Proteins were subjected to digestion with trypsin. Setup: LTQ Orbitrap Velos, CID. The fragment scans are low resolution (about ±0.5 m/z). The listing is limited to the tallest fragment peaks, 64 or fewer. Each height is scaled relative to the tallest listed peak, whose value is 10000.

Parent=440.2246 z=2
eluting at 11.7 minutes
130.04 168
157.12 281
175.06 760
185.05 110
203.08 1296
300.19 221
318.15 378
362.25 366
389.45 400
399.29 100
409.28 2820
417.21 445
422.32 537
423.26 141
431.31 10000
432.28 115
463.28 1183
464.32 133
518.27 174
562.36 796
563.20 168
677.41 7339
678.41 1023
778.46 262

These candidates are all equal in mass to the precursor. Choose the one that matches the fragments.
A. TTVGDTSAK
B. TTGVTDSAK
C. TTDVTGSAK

Option C: TTDVTGSAK. Matched b and y ions per candidate: 4 for A, 4 for B and 10 for C.

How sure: firm
Ion assignments: 431.31 (parent-H2O²⁺) | 677.41 (y7) | 203.08 (b2) | 463.28 (y5) | 678.41 (y7+i) | 562.36 (y6) | 175.06 (a2) | 417.21 (b4) | 318.15 (b3) | 362.25 (y4) | 778.46 (y8) | 300.19 (b3-H2O) | 518.27 (b5) | 563.20 (y6+i) | 464.32 (y5+i)